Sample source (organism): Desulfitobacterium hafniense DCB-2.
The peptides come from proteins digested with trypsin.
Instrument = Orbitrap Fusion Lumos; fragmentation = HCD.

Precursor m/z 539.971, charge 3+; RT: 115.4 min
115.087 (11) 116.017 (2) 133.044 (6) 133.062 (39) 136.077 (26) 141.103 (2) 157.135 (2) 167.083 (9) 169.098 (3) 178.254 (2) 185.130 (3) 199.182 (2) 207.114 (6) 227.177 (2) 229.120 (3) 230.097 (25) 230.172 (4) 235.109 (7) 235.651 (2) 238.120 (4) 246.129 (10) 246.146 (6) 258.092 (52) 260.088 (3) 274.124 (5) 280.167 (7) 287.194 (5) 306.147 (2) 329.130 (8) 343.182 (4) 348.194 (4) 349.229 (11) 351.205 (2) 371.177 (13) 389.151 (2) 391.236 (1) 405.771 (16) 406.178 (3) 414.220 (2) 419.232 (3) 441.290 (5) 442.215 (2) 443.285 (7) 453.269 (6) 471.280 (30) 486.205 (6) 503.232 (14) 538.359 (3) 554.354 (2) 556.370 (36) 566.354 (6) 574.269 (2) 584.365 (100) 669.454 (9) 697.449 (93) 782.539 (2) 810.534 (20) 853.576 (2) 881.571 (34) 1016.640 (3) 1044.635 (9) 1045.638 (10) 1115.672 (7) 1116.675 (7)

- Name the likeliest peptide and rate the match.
  (+229.16)-GPSIIIAYAPC(+57.02)IN
Est. probability: 0.99

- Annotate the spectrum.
  * 584.37 = b4
* 697.45 = b5
* 258.09 = internal PC(+57.02)
* 133.06 = y1
* 556.37 = a4
* 881.57 = b7
* 471.28 = b3
* 136.08 = immonium Y
* 230.10 = internal PC(+57.02)-CO
* 810.53 = b6
* 503.23 = y4
* 371.18 = internal PC(+57.02)I
* 246.13 = internal C(+57.02)I-CO
* 1045.64 = b8+i
* 1044.64 = b8
* 669.45 = a5
* 329.13 = internal APC(+57.02)
* 1116.68 = b9+i
* 1115.67 = b9
* 443.29 = a3
* 235.11 = internal AY
* 246.15 = y2
* 133.04 = immonium C(cam)
* 566.35 = b4-H2O
* 486.21 = y4-NH3
* 453.27 = b3-H2O
* 207.11 = internal AY-CO
* 287.19 = b1
* 274.12 = internal C(+57.02)I
* 230.17 = intact tag
* 348.19 = internal IAY
* 406.18 = y3
* 419.23 = internal IAYA
* 229.12 = y2-NH3
* 185.13 = internal IA
* 1016.64 = a8
* 169.10 = internal AP
* 306.15 = internal AYA
* 141.10 = internal AP-CO
* 782.54 = a6
* 199.18 = internal II-CO
* 442.22 = internal APC(+57.02)I
* 227.18 = internal II
* 389.15 = y3-NH3
* 853.58 = a7
* 157.14 = internal IA-CO
* 574.27 = y5

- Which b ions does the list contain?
  b1, b3, b4, b5, b6, b7, b8 and b9.

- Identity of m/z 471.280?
  Ion b3 is the peak at m/z 471.280: the first 3 residues (GPS), charge 1+.

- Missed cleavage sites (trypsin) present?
  It has none.